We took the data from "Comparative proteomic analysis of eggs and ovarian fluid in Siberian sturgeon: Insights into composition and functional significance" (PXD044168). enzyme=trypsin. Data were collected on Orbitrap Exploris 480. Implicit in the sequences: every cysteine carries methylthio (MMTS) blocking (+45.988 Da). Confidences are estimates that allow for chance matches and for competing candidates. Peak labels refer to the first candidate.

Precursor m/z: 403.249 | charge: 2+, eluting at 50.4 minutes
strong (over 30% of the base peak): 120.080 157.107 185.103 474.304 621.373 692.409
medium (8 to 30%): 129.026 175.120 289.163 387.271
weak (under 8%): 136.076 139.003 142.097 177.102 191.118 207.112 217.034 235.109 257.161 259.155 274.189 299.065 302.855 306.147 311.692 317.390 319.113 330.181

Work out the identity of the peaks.
175.120 is y1 +R, 274.189 is y2 +V, 387.271 is y3 +L, 474.304 is y4 +S, 621.373 is y5 +F, 692.409 is y6 +A, 157.107 is y1-H2O, 257.161 is y2-NH3, 207.112 is int. FS-CO, 235.109 is int. FS, 306.147 is int. AFS, 120.080 is imm(F)

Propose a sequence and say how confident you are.
LAFSLVR
Probability correct: 99%
Not ruled out: n/a

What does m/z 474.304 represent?
Identity of m/z 474.304: y4 - the last 4 residues (SLVR), charge 1+.

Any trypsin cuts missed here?
No missed sites.